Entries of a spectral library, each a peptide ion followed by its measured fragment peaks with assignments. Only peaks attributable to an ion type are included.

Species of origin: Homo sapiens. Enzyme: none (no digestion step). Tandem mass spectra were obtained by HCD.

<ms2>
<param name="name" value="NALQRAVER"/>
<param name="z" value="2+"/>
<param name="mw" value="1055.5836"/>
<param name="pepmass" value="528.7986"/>
<data>
  <pt mz="101.071" intensity="7" annotation="immonium Q"/>
  <pt mz="102.055" intensity="7" annotation="immonium E"/>
  <pt mz="112.087" intensity="12" annotation="immonium R-NH3"/>
  <pt mz="158.092" intensity="68" annotation="a2"/>
  <pt mz="169.060" intensity="8" annotation="b2-NH3"/>
  <pt mz="175.119" intensity="100" annotation="y1"/>
  <pt mz="186.087" intensity="86" annotation="b2"/>
  <pt mz="242.151" intensity="8" annotation="LQ internal"/>
  <pt mz="287.134" intensity="14" annotation="y2-NH3"/>
  <pt mz="299.172" intensity="22" annotation="b3"/>
  <pt mz="304.162" intensity="13" annotation="y2"/>
  <pt mz="379.717" intensity="11" annotation="y6++"/>
  <pt mz="403.232" intensity="15" annotation="y3"/>
  <pt mz="436.262" intensity="17" annotation="y7++"/>
  <pt mz="471.777" intensity="19" annotation="y8++"/>
  <pt mz="474.267" intensity="43" annotation="y4"/>
  <pt mz="519.791" intensity="11" annotation="precursor-H2O++"/>
  <pt mz="613.338" intensity="41" annotation="y5-NH3"/>
  <pt mz="654.367" intensity="13" annotation="b6"/>
  <pt mz="741.397" intensity="84" annotation="y6-NH3"/>
  <pt mz="753.437" intensity="13" annotation="b7"/>
  <pt mz="854.488" intensity="86" annotation="y7-NH3"/>
</data>
</ms2>
Confidence: 99%

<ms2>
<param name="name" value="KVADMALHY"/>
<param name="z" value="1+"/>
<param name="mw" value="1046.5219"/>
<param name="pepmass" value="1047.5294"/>
<data>
  <pt mz="110.072" intensity="39" annotation="immonium H"/>
  <pt mz="251.152" intensity="22" annotation="LH internal"/>
  <pt mz="299.207" intensity="8" annotation="b3"/>
  <pt mz="301.131" intensity="17" annotation="y2-H2O"/>
  <pt mz="318.114" intensity="34" annotation="ADM internal"/>
  <pt mz="319.141" intensity="100" annotation="y2"/>
  <pt mz="322.190" intensity="19" annotation="ALH internal"/>
  <pt mz="396.228" intensity="9" annotation="b4-H2O"/>
  <pt mz="414.237" intensity="15" annotation="b4"/>
  <pt mz="431.195" intensity="15" annotation="DMAL internal"/>
  <pt mz="432.227" intensity="28" annotation="y3"/>
  <pt mz="503.264" intensity="15" annotation="y4"/>
  <pt mz="517.283" intensity="13" annotation="a5"/>
  <pt mz="545.282" intensity="22" annotation="b5"/>
  <pt mz="588.321" intensity="31" annotation="a6"/>
  <pt mz="616.312" intensity="59" annotation="b6"/>
  <pt mz="634.307" intensity="23" annotation="y5"/>
  <pt mz="701.402" intensity="51" annotation="a7"/>
  <pt mz="711.394" intensity="11" annotation="b7-H2O"/>
  <pt mz="729.399" intensity="83" annotation="b7"/>
  <pt mz="820.370" intensity="13" annotation="y7"/>
  <pt mz="838.459" intensity="72" annotation="a8"/>
  <pt mz="866.457" intensity="89" annotation="b8"/>
</data>
</ms2>
Confidence: 99%

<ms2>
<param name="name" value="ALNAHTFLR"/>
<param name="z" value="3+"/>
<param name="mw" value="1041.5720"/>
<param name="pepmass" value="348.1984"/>
<data>
  <pt mz="110.071" intensity="78" annotation="immonium H"/>
  <pt mz="120.081" intensity="9" annotation="immonium F"/>
  <pt mz="157.134" intensity="100" annotation="a2"/>
  <pt mz="158.093" intensity="22" annotation="y1-NH3"/>
  <pt mz="175.119" intensity="29" annotation="y1"/>
  <pt mz="185.128" intensity="12" annotation="b2"/>
  <pt mz="209.104" intensity="12" annotation="AH internal"/>
  <pt mz="228.135" intensity="10" annotation="LN internal"/>
  <pt mz="271.178" intensity="10" annotation="a3"/>
  <pt mz="288.204" intensity="10" annotation="y2"/>
  <pt mz="328.188" intensity="32" annotation="y5-H2O++"/>
  <pt mz="337.192" intensity="29" annotation="y5++"/>
  <pt mz="363.707" intensity="8" annotation="y6-H2O++"/>
  <pt mz="372.715" intensity="11" annotation="y6++"/>
  <pt mz="435.271" intensity="24" annotation="y3"/>
  <pt mz="536.319" intensity="75" annotation="y4"/>
  <pt mz="673.378" intensity="34" annotation="y5"/>
  <pt mz="744.420" intensity="13" annotation="y6"/>
</data>
</ms2>
Confidence: 99%

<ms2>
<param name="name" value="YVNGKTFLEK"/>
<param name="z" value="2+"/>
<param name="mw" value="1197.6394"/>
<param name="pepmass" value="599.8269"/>
<data>
  <pt mz="120.081" intensity="36" annotation="immonium F"/>
  <pt mz="129.102" intensity="33" annotation="y1-H2O"/>
  <pt mz="136.076" intensity="73" annotation="immonium Y"/>
  <pt mz="147.112" intensity="18" annotation="y1"/>
  <pt mz="235.144" intensity="100" annotation="a2"/>
  <pt mz="258.143" intensity="15" annotation="y2-H2O"/>
  <pt mz="263.137" intensity="19" annotation="b2"/>
  <pt mz="468.762" intensity="26" annotation="y8++"/>
  <pt mz="518.288" intensity="20" annotation="y9++"/>
  <pt mz="637.352" intensity="15" annotation="y5"/>
  <pt mz="822.468" intensity="27" annotation="y7"/>
  <pt mz="936.516" intensity="97" annotation="y8"/>
</data>
</ms2>
Confidence: 99%